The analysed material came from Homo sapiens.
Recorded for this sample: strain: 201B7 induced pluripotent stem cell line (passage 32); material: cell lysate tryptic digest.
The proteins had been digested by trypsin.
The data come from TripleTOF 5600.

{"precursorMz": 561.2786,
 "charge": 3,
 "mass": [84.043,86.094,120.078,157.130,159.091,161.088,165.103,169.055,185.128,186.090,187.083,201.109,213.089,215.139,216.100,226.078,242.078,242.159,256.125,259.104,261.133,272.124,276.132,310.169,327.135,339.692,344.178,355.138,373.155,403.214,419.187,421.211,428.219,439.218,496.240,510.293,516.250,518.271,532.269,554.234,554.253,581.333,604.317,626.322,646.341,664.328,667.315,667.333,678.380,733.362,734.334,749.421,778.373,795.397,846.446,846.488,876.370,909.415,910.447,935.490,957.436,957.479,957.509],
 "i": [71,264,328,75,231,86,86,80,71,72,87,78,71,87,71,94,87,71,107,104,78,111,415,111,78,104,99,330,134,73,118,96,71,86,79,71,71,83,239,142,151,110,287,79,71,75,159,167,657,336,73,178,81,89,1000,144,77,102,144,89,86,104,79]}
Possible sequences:
1) TSTLELQNQLDEYK [almost certain]
Chemical formula: C72H116N18O28 | Calculated monoisotopic mass: 1680.8206 Da | Precursor mass error: -4.0 ppm | Share of listed intensity explained: 16% | Cleavages seen: 7 of 13 | Species: Homo sapiens | Measured neutral mass: 1680.814 Da | Stretches of unproven order: T1-L4, L6-Q7, E12-K14
Peaks accounted for:
ion	m/z
immonium L/I	86.094
b5	532.269
y5	667.333
y4	554.253
b3-18	272.124
y7	909.415
y3-18	421.211
y6	795.397
y3	439.218
y6-17	778.373
b4	403.214